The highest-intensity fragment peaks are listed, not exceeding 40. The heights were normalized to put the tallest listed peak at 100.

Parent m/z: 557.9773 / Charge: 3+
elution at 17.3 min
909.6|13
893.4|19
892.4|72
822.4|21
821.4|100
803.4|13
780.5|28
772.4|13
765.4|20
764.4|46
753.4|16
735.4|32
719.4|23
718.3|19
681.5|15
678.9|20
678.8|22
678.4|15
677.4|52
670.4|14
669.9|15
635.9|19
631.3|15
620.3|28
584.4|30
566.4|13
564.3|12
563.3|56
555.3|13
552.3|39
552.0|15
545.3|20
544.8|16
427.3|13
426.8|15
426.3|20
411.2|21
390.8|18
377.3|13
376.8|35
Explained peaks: 563.3 -> y5, 620.3 -> y6, 677.4 -> y7, 764.4 -> y8, 821.4 -> y9, 411.2 -> y9++, 892.4 -> y10, 544.8 -> y12++, 772.4 -> y16++, 584.4 -> b5, 681.5 -> b6, 780.5 -> b7, 390.8 -> b7++, 426.3 -> b8++, 555.3 -> b12++, 566.4 -> b5-H2O, 552.3 -> precursor-H2O+++, 564.3 -> y5 13C, 678.4 -> y7 13C, 765.4 -> y8 13C, 822.4 -> y9 13C, 893.4 -> y10 13C
Candidate: KKLVDPVAGSGGPGSRF (secure, 99%)
Calculated monoisotopic mass: 1670.9104 Da; Precursor error: -0.2 ppm; Matched intensity: 67%; Protein: CD2 antigen cytoplasmic tail-binding protein 2 (CD2BP2, O95400); Protein positions: 25-41; Taxon: Homo sapiens; Observed mass: 1670.910 Da; Peptide ends: one end was not made by the enzyme

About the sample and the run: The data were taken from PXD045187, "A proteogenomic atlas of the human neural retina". Origin (species): Homo sapiens. Proteins were cut into peptides with chymotrypsin. Tandem mass spectra were obtained on timsTOF Pro 2. Fragments were measured at unit resolution, so match them within 0.5 m/z.